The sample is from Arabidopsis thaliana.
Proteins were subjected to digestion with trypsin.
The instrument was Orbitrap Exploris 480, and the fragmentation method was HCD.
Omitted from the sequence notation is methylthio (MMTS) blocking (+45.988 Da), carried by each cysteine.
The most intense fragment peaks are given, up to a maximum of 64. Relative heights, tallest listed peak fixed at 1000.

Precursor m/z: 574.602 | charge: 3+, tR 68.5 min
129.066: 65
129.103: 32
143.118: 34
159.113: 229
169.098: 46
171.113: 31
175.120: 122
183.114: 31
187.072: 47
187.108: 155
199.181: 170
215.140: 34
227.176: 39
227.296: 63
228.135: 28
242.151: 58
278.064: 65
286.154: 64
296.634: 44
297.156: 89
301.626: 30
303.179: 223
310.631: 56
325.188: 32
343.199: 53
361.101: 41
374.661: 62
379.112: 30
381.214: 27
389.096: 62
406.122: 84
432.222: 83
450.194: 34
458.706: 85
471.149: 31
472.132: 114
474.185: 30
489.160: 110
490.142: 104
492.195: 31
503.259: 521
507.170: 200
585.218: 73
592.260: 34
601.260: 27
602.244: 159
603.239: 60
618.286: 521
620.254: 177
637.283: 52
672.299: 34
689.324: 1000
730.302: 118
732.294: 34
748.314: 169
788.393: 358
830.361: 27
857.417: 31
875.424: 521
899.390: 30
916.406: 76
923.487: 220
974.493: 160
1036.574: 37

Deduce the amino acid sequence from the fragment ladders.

The precursor at m/z 574.602 with charge 3+ has a neutral mass of 1720.784 Da.

Take water plus a proton (19.018) as the start and read the y series from the C-terminus:
y1 175.120: +156.102 = R
y2 303.179: +128.059 = Q
y3 432.222: +129.043 = E
y4 503.259: +71.037 = A
y5 618.286: +115.027 = D
y6 689.324: +71.038 = A
y7 788.393: +99.069 = V
y8 875.424: +87.031 = S
y9 974.493: +99.069 = V
Gap between the last y ion and the whole peptide (MH+): 747.30 = unidentified residues

b series | from N-terminus | start H+ (1.007):
b2 278.064: +277.057 = possibly C(+45.99) + Q (order not shown)
b3 406.122: +128.058 = Q
b4 507.170: +101.048 = T
b5 620.254: +113.084 = L/I
b6 748.314: +128.060 = Q

Combined: <gap 277.057>QTLQVSVADAEQR. These steps give only the mass of each gap. Each L may be isoleucine.

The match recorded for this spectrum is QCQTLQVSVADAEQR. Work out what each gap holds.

277.057 Da is QC(mmts), whose residues add up to 277.055.
Peptide mass: 1720.787 Da (calculated).

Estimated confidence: very high, 99%
Fragment assignments:
y1 175.120
y2 303.179
y3 432.222
y4 503.259
y5 618.286
y6 689.324
y7 788.393
y8 875.424
y9 974.493
b2 278.064
b3 406.122
b4 507.170
b5 620.254
b6 748.314
y2-NH3 286.154
y5-NH3 601.260
y6-NH3 672.299
y8-H2O 857.417
b3-NH3 389.096
b4-H2O 489.160
b4-NH3 490.142
b5-H2O 602.244
b6-H2O 730.302
b7-NH3 830.361
b8-H2O 916.406
a5 592.260
int VA-CO 143.118
int VS-CO 159.113
int VS-H2O 169.098
int VA 171.113
int AD 187.072
int VS 187.108
int TL 215.140
int QV 228.135
int LQ 242.151
int QTL-H2O 325.188
int QTL 343.199
int CQT-H2O 361.101
int CQT 379.112
int CQTL 492.195